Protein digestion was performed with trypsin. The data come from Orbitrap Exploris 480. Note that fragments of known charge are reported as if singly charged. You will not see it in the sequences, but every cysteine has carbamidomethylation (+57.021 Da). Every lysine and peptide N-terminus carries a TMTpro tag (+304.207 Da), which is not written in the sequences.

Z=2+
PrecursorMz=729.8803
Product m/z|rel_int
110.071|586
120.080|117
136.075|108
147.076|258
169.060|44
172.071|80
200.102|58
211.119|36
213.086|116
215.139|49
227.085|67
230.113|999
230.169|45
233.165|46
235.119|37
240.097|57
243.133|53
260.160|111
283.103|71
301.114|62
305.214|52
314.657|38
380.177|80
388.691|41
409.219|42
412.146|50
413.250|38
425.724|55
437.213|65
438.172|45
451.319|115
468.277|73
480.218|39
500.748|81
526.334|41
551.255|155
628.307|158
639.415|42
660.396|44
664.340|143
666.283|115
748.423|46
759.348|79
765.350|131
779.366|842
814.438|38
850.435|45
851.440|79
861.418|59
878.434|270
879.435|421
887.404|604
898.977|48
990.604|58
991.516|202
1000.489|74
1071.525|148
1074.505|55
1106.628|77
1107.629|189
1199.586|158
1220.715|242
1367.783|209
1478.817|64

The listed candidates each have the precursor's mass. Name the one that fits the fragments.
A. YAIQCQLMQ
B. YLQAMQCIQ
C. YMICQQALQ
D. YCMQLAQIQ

D, sequence YCMQLAQIQ. b and y ions matched: 2 for A, 4 for B, 5 for C and 9 for D.

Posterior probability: 90%
Explained peaks: 136.075 Imm-Y | 147.076 y1 | 243.133 y2-NH3 | 260.160 y2 | 305.214 intact tag | 468.277 b1 | 628.307 b2 | 759.348 b3 | 887.404 b4 | 1000.489 b5 | 1071.525 b6 | 1199.586 b7